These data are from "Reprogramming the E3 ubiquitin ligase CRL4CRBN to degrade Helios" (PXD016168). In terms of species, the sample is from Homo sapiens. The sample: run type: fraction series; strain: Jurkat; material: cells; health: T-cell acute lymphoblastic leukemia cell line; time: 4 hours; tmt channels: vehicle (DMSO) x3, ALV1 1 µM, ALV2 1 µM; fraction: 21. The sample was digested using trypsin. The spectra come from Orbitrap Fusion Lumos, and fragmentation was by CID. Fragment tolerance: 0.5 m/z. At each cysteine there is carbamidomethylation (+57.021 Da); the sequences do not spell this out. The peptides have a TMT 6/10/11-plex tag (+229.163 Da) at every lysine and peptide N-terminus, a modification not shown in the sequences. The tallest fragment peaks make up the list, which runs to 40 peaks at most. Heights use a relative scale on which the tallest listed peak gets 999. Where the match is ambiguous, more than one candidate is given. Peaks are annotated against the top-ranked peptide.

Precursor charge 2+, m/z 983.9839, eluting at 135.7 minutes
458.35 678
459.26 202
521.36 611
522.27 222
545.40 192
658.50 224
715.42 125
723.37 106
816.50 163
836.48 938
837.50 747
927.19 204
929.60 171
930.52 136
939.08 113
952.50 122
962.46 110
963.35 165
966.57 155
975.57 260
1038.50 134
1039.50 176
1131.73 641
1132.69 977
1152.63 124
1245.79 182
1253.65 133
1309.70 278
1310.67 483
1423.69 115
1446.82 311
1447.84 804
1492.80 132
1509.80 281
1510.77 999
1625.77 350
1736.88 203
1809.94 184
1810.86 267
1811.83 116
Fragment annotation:
521.36	y4
723.37	y6 +SD
836.48	y7 +L
1038.50	y9 +SD
1309.70	y12 +GTL
1509.80	y14 +SL
458.35	b2 +ID
545.40	b3 +S
658.50	b4 +L
715.42	b5 +G
816.50	b6 +T
929.60	b7 +L
1131.73	b9 +SD
1446.82	b12 +LSD
1492.80	y14-17
459.26	b2 iso1
522.27	y4 iso1
ID: IDSLGTLSDLSDCEGR (prob. 0.99)
Error: +0.8 ppm
Intensity explained: 43%
Backbone bonds with an ion: 9 of 15
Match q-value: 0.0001
Taxon: Homo sapiens
Precursor neutral mass: 1965.953 Da
Residues the ladder does not order: I1-D2, S8-D9, S11-D12, C13-R16